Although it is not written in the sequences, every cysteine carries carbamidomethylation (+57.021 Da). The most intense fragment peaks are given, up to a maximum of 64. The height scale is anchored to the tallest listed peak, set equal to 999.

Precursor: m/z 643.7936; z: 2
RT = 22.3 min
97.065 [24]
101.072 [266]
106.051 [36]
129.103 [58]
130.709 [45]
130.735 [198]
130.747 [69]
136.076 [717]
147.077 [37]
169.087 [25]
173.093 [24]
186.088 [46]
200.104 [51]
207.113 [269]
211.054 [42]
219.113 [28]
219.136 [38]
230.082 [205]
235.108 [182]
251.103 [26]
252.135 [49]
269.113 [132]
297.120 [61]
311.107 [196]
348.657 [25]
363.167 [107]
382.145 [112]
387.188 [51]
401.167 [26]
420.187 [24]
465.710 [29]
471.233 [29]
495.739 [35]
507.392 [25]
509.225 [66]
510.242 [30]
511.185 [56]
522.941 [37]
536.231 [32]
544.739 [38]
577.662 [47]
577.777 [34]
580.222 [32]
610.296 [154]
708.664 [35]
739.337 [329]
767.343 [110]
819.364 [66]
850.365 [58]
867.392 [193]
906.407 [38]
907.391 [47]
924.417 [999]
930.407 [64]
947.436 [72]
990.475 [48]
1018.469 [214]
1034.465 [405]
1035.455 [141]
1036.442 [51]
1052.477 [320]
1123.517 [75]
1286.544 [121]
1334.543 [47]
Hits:
1. YAQGQEGRGAYS | firm
Chemical formula: C54H79N17O20; Theoretical neutral mass: 1285.5687 Da; Mass error: +3.0 ppm; Bond coverage: 9 of 11; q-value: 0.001; Source protein: Histone-lysine N-methyltransferase SETD1A (SETD1A, O15047); Measured neutral mass: 1285.573 Da
Peak identities:
m/z 924.417: y9+
m/z 136.076: imm. Y
m/z 1034.465: y10-H2O+
m/z 739.337: y7+
m/z 1052.477: y10+
m/z 207.113: a2+
m/z 101.072: imm. Q
m/z 1018.469: b10+
m/z 867.392: y8+
m/z 235.108: b2+
m/z 610.296: y6+
m/z 1035.455: y10-NH3+
m/z 269.113: y2+
m/z 363.167: b3+
m/z 1123.517: y11+
m/z 947.436: b9+
m/z 930.407: b9-NH3+
m/z 850.365: y8-NH3+
m/z 200.104: internal AQ
m/z 990.475: a10+
m/z 907.391: y9-NH3+
m/z 186.088: internal QG
m/z 906.407: y9-H2O+
m/z 106.051: y1+
m/z 471.233: internal QEGR
m/z 465.710: b9-NH3++
m/z 251.103: y2-H2O+
m/z 420.187: b4+

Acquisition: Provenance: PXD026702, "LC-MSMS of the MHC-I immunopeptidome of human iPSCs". Material from Homo sapiens was analysed. Sample conditions: strain: Fibro-iPSC; material: cells; treatment: untreated; extract: MHC class I immunoprecipitation (W6/32). Measurement was carried out with no protease digestion. The instrument used was Q Exactive HF.